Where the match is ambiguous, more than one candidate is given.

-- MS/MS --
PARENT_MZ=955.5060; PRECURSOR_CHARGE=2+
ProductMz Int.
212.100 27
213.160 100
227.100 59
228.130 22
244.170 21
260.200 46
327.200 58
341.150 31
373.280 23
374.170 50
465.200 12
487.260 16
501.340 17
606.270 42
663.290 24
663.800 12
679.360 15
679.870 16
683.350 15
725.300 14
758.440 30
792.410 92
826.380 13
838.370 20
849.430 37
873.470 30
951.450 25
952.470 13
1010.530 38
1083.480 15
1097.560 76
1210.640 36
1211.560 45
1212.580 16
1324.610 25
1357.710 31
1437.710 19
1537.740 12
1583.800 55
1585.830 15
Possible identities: {"VLNPEFLSHDQEQLIK": "99%"}
Modifications: none
Formula: C86H136N22O27
Calculated mass: 1908.9945 Da
Precursor mass error: +1.5 ppm
Explained intensity: 60%
Source protein: medium-chain acyl-CoA ligase (Acsm1, A0A0G2K125)
Position in protein: 596-611
Peptide ends: one end was not made by the enzyme
Residues the ladder does not order: V1-L2, P4-E5, Q11-E12, I15-K16
Peaks accounted for: b2 = 213.160, y13(2+) = 792.410, y9 = 1097.560, b3 = 327.200, y13 = 1583.800, int(PEF) = 374.170, y2 = 260.200, y8 = 1010.530, y14(2+) = 849.430, y10 = 1210.640, y11 = 1357.710, y7 = 873.470, y6 = 758.440, y3 = 373.280, y4 = 501.340, y11(2+) = 679.360, b6-NH3 = 683.350, b13 = 1537.740

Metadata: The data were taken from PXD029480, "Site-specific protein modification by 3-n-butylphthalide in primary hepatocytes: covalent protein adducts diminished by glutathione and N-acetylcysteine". The sample was obtained from Rattus norvegicus. The peptides come from proteins digested with trypsin. These spectra were measured on Q Exactive HF-X.